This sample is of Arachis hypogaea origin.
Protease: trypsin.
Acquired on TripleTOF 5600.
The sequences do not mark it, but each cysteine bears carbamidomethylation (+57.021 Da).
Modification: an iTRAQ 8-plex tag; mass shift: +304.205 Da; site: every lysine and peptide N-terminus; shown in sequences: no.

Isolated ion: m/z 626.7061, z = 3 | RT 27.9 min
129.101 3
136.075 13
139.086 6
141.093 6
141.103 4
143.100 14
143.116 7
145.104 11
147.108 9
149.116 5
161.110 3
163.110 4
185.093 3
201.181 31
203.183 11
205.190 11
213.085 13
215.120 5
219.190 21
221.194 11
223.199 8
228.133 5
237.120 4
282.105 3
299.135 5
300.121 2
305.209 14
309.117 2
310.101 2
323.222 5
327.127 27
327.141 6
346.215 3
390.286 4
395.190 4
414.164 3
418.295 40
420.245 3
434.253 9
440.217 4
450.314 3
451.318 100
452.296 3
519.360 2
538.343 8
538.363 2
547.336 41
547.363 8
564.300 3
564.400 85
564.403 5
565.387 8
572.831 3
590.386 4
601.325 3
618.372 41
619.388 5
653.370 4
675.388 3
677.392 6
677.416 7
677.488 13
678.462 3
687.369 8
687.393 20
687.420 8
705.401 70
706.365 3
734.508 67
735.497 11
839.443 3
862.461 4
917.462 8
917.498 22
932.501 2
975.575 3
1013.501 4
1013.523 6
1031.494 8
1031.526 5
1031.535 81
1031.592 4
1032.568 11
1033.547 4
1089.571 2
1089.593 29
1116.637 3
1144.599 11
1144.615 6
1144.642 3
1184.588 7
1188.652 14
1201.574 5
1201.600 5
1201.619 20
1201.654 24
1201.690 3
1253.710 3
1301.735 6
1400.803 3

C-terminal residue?
Lysine, symbol K.

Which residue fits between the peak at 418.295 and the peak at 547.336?
The distance between the peaks is 129.041, which fits the residue mass of glutamate (E), 129.043.

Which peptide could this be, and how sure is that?
LEASPDNIGILK
Confidence in the match: 99%

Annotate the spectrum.
internal-SP 185.09, internal-PD 213.09, internal-NI 228.13, internal-SPD 300.12, internal-PDN 327.13, internal-SPDN 414.16, b1 418.30, internal-PDNI 440.22, y1 451.32, b2 547.34, y2 564.40, a3 590.39, b3 618.37, a4 677.42, y3 677.49, b4-H2O 687.39, b4 705.40, y4 734.51, b6 917.50, b7-H2O 1013.52, b7 1031.54, b8 1144.62, b9-NH3 1184.59, b9 1201.65

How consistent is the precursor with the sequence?
m/z calculated: 626.7101. Resulting error: -6.3 ppm.

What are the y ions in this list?
y1, y2, y3 and y4.

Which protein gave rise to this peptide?
Thioredoxin-like protein Clot (Ahy_A07g036163, A0A444Y1T0), residues 61 to 72.